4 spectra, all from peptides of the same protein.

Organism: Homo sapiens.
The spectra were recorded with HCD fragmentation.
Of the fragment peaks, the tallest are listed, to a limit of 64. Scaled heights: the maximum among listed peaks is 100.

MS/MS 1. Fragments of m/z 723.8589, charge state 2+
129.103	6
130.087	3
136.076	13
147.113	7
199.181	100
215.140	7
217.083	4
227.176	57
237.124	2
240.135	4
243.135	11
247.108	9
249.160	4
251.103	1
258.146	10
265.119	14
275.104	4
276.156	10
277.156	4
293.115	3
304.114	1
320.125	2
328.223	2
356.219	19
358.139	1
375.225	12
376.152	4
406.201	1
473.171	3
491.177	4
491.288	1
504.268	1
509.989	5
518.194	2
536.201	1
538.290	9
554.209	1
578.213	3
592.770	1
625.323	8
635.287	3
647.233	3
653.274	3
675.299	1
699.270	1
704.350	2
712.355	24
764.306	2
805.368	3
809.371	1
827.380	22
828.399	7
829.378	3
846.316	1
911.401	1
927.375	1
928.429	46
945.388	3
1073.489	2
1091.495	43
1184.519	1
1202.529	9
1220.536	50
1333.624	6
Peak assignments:
147.11  y1 +K
276.16  y2 +E
375.23  y3 +V
538.29  y4 +Y
625.32  y5 +S
712.36  y6 +S
827.38  y7 +D
928.43  y8 +T
1091.50  y9 +Y
1220.54  y10 +E
1333.62  y11 +L
227.18  b2 +LL
356.22  b3 +E
129.10  y1-H2O
130.09  y1-NH3
258.15  y2-H2O
809.37  y7-H2O
911.40  y8-NH3
1073.49  y9-H2O
1202.53  y10-H2O
199.18  a2
328.22  a3
215.14  int. LE-CO
217.08  int. TD
237.12  int. YT-CO
243.14  int. LE
247.11  int. YT-H2O
251.10  int. SY
265.12  int. YT
275.10  int. EY-H2O
293.12  int. EY
304.11  int. TDS
406.20  int. LEY
136.08  imm Y
Proposed peptides:
- LLEYTDSSYVEK, 99%

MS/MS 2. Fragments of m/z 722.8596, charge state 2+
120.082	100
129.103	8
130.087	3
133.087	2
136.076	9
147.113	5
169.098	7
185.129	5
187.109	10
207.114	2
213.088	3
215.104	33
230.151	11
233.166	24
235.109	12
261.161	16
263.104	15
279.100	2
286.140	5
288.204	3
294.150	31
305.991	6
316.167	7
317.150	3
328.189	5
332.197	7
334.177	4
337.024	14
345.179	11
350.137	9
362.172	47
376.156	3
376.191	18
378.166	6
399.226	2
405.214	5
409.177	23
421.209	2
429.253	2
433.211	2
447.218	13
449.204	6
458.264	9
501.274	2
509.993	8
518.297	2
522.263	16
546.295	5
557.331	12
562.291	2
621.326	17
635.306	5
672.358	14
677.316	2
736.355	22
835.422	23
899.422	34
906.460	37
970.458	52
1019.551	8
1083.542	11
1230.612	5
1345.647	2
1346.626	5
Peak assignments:
147.11  y1 +K
294.15  y2 +M[+15.9949]
409.18  y3 +D
522.26  y4 +L
621.33  y5 +V
736.36  y6 +D
899.42  y7 +Y
970.46  y8 +A
1083.54  y9 +L
1230.61  y10 +F
1345.65  y11 +D
215.10  b2 +VD
362.17  b3 +F
546.30  b5 +LA
129.10  y1-H2O
130.09  y1-NH3
230.15  y2-CH4SO
345.18  y3-CH4SO
458.26  y4-CH4SO
557.33  y5-CH4SO
672.36  y6-CH4SO
835.42  y7-CH4SO
906.46  y8-CH4SO
1019.55  y9-CH4SO
187.11  a2
334.18  a3
518.30  a5
185.13  int. LA
207.11  int. AY-CO
233.17  int. FL-CO
235.11  int. AY
261.16  int. FL
263.10  int. DF
279.10  int. YD
328.19  int. DVL
332.20  int. FLA
350.14  int. AYD
376.16  int. LDM[+15.9949]
376.19  int. DFL
378.17  int. YDV
449.20  int. AYDV
120.08  imm F
136.08  imm Y
Proposed peptides:
- VDFLAYDVLDM[+15.9949]K, 99%

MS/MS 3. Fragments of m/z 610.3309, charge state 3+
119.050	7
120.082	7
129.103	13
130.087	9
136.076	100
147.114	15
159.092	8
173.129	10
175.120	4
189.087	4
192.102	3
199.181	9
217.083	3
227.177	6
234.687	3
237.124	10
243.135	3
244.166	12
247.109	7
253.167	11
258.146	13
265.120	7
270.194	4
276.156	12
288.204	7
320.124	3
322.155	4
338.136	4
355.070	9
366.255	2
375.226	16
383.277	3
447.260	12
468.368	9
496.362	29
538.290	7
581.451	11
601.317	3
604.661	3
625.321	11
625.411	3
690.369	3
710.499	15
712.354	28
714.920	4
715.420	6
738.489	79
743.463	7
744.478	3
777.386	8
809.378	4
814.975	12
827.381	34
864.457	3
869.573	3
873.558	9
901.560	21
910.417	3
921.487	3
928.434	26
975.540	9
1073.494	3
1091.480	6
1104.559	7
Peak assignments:
147.11  y1 +K
276.16  y2 +E
375.23  y3 +V
538.29  y4 +Y
625.32  y5 +S
712.35  y6 +S
827.38  y7 +D
928.43  y8 +T
270.19  b2 +IR
383.28  b3 +L
496.36  b4 +L
738.49  b6 +LE
901.56  b7 +Y
129.10  y1-H2O
130.09  y1-NH3
258.15  y2-H2O
809.38  y7-H2O
910.42  y8-H2O
253.17  b2-NH3
366.26  b3-NH3
468.37  a4
710.50  a6
873.56  a7
189.09  int. TD-CO
199.18  int. LL-CO
217.08  int. TD
227.18  int. LL
237.12  int. YT-CO
243.14  int. LE
247.11  int. YT-H2O
265.12  int. YT
320.12  int. SSY-H2O
338.14  int. SSY
136.08  imm Y
Proposed peptides:
- IRLLLEYTDSSYVEK, 99%

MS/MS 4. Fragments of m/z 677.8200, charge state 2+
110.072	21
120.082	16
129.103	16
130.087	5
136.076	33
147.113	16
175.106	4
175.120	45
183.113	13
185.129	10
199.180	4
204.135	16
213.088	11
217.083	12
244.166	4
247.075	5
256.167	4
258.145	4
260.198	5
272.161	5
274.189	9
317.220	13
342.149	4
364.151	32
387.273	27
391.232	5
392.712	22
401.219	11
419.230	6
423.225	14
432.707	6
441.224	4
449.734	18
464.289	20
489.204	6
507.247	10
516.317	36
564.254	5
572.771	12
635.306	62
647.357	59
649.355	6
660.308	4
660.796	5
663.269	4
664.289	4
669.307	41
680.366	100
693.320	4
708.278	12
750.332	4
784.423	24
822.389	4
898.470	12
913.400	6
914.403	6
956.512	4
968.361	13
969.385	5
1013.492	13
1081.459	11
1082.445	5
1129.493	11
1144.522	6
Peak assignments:
175.12  y1 +R
274.19  y2 +V
387.27  y3 +L
516.32  y4 +E
647.36  y5 +M
784.42  y6 +H
392.71  y6++
898.47  y7 +N
449.73  y7++
1013.49  y8 +D
507.25  y8++
1144.52  y9 +M
572.77  y9++
342.15  b3 +[-17.0265]-QVM
708.28  b6 +DNH
968.36  b8 +ME
1081.46  b9 +L
441.22  y7-NH3++
564.25  y9-NH3++
183.11  a2
669.31  p-NH3++
247.08  int. MD
110.07  imm H
Proposed peptides:
- [-17.0265]-QVMDNHMELVR, 99%

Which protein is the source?
Glutathione S-transferase Mu 5 (GSTM5, P46439).

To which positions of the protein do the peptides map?
IRLLLEYTDSSYVEK (17-31), LLEYTDSSYVEK (20-31), QVMDNHMELVR (103-113), VDFLAYDVLDMK (156-167).

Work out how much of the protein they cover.
17% (38 of 218 residues).